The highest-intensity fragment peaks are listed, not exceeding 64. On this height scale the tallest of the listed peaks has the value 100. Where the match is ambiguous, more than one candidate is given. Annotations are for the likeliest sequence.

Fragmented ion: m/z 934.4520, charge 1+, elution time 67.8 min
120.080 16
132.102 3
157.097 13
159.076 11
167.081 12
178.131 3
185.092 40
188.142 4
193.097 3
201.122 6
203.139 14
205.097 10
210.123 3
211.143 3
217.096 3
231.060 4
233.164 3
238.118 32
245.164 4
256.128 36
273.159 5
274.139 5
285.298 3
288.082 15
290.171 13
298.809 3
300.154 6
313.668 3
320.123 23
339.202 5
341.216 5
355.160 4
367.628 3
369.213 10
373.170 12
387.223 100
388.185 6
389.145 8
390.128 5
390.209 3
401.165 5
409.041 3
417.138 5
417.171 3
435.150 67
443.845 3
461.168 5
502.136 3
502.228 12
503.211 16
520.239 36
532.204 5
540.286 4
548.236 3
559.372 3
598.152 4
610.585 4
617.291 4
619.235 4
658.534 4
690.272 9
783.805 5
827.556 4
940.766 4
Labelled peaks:
120.080	imm. F
132.102	y1
203.139	y2
205.097	b2
238.118	int PSA-H2O
256.128	int PSA
288.082	int GDD
290.171	y3
320.123	b3
369.213	y4-H2O
387.223	y4
401.165	int GDDI
417.138	b4-H2O
435.150	b4
520.239	a5
548.236	b5
Assignment: FGDDIPSAL
Est. probability: 99%
Monoisotopic mass: 933.4444 Da; Bond coverage: 7 of 8; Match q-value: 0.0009; From protein: E3 ubiquitin-protein ligase CHIP (STUB1, Q9UNE7); Species: Homo sapiens

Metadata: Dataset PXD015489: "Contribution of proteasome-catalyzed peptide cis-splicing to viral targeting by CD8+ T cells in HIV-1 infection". The sample under study is from Homo sapiens. Recorded for this sample: strain: C8166; material: T cell line cells; treatment: HIV-1 IIIB infection; extract: HLA class I-bound peptides (W6/32 immunoprecipitation). The peptides were analyzed without enzymatic digestion. The mass spectrometer used for acquisition was Orbitrap Fusion Lumos.